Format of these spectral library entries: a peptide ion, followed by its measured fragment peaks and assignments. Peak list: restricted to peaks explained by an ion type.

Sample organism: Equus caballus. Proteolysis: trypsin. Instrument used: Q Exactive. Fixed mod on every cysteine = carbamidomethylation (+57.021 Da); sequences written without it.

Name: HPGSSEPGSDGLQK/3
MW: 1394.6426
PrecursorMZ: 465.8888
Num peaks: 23
130.087 22 y1-NH3+
147.113 21 y1+
155.082 30 internal-PG
224.104 9 internal-PGS-H2O
235.119 100 b2+
242.114 19 internal-PGS
257.161 16 y2-H2O+
258.145 30 y2-NH3+
260.088 4 internal-GSD
274.130 44 b3-H2O+
275.171 18 y2+
357.142 13 internal-PGSD
361.162 11 b4-H2O+
420.199 8 y13+++
445.277 28 y4+
448.194 22 b5-H2O+
560.305 11 y5+
567.252 9 a6+
577.238 21 b6-H2O+
595.248 21 b6+
647.338 14 y6+
704.357 35 y7+
801.410 15 y8+
Est. probability: 99%

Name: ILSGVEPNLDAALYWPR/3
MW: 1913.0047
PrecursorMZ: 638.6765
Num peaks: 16
136.076 97 imm Y
159.092 33 imm W
175.119 38 y1+
199.181 75 a2+
227.176 34 b2+
255.146 46 y2-NH3+
272.172 66 y2+
325.187 20 internal-PNL
373.172 21 internal-SGVE
440.214 40 internal-VEPN
458.252 66 y3+
621.316 100 y4+
734.398 59 y5+
805.435 49 y6+
876.472 31 y7+
991.498 39 y8+
Est. probability: 99%

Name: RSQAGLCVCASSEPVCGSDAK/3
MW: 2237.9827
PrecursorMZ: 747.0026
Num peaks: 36
130.087 10 y1-NH3+
133.043 92 imm C(cam)
147.113 14 y1+
169.134 17 internal-PV-CO
175.072 5 internal-SS
197.129 13 internal-PV
201.124 5 y2-NH3+
204.081 11 internal-CA-CO
218.150 23 y2+
232.076 14 internal-CA
232.111 21 internal-CV-CO
260.107 14 internal-CV
269.125 14 internal-SQA-H2O
287.135 27 internal-SQA
319.108 10 internal-CAS
357.160 10 internal-PVC
420.119 15 internal-CGSD
420.209 9 y4+
443.238 11 b4+
477.231 23 y5+
500.257 28 b5+
585.344 17 a6+
613.342 63 b6+
616.238 18 internal-PVCGSD
637.261 46 y6+
736.331 13 y7+
745.380 12 a7+
773.373 43 b7+
833.382 100 y8+
844.446 39 a8+
872.443 42 b8+
962.427 12 y9+
1032.477 14 b9+
1049.456 12 y10+
1136.493 19 y11+
1207.531 11 y12+
Est. probability: 99%

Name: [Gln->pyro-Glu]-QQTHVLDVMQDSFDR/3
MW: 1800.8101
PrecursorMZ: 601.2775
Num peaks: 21
158.092 13 y1-NH3+
175.119 85 y1+
235.108 5 internal-SF
260.107 9 internal-MQ
273.119 15 y2-NH3+
290.145 14 y2+
437.214 14 y3+
450.209 24 a4+
465.246 7 internal-HVLD
478.205 65 b4+
524.247 63 y4+
549.278 24 a5+
577.273 52 b5+
639.273 47 y5+
690.356 23 b6+
749.324 6 y6-H2O+
750.305 28 y6-NH3+
767.332 39 y6+
805.384 100 b7+
898.369 9 y7+
904.452 29 b8+
Est. probability: 99%

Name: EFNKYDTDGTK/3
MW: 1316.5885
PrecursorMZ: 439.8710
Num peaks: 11
130.087 50 y1-NH3+
136.076 100 imm Y
147.113 66 y1+
248.161 18 y2+
249.124 16 a2+
259.108 13 b2-H2O+
305.182 61 y3+
420.208 22 y4+
521.258 20 y5+
636.283 16 y6+
799.350 10 y7+
Est. probability: 99%

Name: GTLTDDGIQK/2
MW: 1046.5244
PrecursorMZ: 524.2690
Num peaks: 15
130.087 57 y1-NH3+
131.082 25 a2+
141.066 16 b2-H2O+
147.113 100 y1+
159.076 35 b2+
254.150 17 b3-H2O+
257.161 25 y2-H2O+
258.145 65 y2-NH3+
275.171 28 y2+
389.130 11 internal-TDDG
445.277 28 y4+
560.305 28 y5+
675.332 31 y6+
776.380 57 y7+
889.462 13 y8+
Est. probability: 99%